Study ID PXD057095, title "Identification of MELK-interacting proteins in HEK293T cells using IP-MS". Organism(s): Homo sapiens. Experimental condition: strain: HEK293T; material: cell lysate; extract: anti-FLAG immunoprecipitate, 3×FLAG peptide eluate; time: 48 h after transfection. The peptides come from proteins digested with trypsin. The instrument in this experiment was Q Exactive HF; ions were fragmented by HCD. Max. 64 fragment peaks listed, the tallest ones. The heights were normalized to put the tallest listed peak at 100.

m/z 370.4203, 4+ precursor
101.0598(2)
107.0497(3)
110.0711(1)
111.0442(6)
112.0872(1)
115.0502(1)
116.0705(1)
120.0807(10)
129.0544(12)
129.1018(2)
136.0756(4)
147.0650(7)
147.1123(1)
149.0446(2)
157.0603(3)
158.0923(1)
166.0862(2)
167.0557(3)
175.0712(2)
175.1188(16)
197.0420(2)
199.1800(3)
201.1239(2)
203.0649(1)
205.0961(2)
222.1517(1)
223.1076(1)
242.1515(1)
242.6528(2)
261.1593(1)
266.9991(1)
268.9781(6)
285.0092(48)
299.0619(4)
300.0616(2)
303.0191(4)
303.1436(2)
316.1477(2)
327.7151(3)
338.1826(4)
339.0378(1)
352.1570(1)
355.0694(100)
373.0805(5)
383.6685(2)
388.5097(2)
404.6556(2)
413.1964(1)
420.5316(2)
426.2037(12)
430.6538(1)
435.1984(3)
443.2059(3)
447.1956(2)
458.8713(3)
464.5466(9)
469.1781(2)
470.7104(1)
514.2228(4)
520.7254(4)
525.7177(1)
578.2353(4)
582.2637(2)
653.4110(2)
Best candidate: SDLLLEGFNNYR, carrying a calcium ion in place of two protons (+37.947 Da) at an undetermined site
P(correct): 40%
Close rivals: none of these [60%]
Precursor neutral mass: 1477.652 Da
Peak labels: {"175.1188": "y1 +R", "338.1826": "y2 +Y", "469.1781": "y7++", "525.7177": "y8++ +L", "582.2637": "y9++ +L", "203.0649": "b2 +SD", "316.1477": "b3 +L", "158.0923": "y1-NH3", "435.1984": "y3-NH3", "175.0712": "a2", "112.0872": "imm(R-NH3)", "120.0807": "imm(F)", "136.0756": "imm(Y)"}